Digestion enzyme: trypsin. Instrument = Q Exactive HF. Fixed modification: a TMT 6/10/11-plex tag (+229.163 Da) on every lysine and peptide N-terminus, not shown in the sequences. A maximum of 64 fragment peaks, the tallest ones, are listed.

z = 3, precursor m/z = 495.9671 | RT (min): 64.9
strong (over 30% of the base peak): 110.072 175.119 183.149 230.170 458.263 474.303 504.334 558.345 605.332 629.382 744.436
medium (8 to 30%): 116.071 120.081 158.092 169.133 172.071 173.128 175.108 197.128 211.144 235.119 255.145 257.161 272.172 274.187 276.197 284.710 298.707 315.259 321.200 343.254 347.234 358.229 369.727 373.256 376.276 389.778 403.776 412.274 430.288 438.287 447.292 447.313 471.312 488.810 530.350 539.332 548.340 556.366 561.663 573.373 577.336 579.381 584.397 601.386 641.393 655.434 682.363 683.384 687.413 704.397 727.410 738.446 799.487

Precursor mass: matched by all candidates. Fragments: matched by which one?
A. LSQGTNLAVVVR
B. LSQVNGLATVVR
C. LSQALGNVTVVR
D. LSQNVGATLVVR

Chosen: C (LSQALGNVTVVR). Matches among the b and y ions: 6 for A, 8 for B, 12 for C and 7 for D.

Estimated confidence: secure
Assignments: 158.092 [y1-NH3], 175.119 [y1], 230.170 [intact tag], 257.161 [y2-NH3], 274.187 [y2], 315.259 [a1], 343.254 [b1], 373.256 [y3], 412.274 [b2-H2O], 430.288 [b2], 474.303 [y4], 530.350 [a3], 558.345 [b3], 573.373 [y5], 601.386 [a4], 629.382 [b4], 687.413 [y6], 727.410 [y7-NH3], 744.436 [y7], 799.487 [b6]